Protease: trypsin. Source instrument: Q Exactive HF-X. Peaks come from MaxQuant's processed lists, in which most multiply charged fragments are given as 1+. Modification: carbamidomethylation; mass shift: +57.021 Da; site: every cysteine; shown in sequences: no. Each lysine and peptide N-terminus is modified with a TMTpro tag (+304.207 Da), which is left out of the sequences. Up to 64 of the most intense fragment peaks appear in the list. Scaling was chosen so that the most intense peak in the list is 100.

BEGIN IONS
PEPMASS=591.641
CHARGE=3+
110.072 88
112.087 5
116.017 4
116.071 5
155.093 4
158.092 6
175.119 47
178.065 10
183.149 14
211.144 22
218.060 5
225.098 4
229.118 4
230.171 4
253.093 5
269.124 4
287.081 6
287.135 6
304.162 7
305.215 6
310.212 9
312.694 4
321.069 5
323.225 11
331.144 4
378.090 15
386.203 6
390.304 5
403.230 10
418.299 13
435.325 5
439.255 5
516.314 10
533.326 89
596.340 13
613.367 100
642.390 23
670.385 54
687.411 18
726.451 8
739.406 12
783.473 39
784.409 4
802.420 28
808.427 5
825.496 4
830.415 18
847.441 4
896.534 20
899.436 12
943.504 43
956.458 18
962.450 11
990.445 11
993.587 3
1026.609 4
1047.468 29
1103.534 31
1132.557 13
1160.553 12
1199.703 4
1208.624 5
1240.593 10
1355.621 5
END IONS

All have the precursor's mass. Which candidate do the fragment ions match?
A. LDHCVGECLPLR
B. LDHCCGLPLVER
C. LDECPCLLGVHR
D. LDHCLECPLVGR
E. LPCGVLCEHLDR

The answer is LDHCCGLPLVER, option B.

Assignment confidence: confident, 99%
Fragment annotation: 175.119: y1, 304.162: y2, 403.230: y3, 516.314: y4, 613.367: y5, 726.451: y6, 783.473: y7, 943.504: y8, 1103.534: y9, 1240.593: y10, 1355.621: y11, 418.299: b1, 533.326: b2, 670.385: b3, 830.415: b4, 990.445: b5, 1047.468: b6, 1160.553: b7, 158.092: y1-NH3, 287.135: y2-NH3, 386.203: y3-NH3, 596.340: y5-NH3, 390.304: a1, 642.390: a3, 802.420: a4, 962.450: a5, 1132.557: a7, 183.149: internal-LP-CO, 211.144: internal-LP, 218.060: internal-CG, 225.098: internal-DH-CO, 229.118: internal-VE, 253.093: internal-DH, 310.212: internal-PLV, 321.069: internal-CC, 331.144: internal-CGL, 378.090: internal-CCG, 439.255: internal-PLVE, 110.072: Imm-H, 112.087: Imm-R-NH3, 305.215: whole tag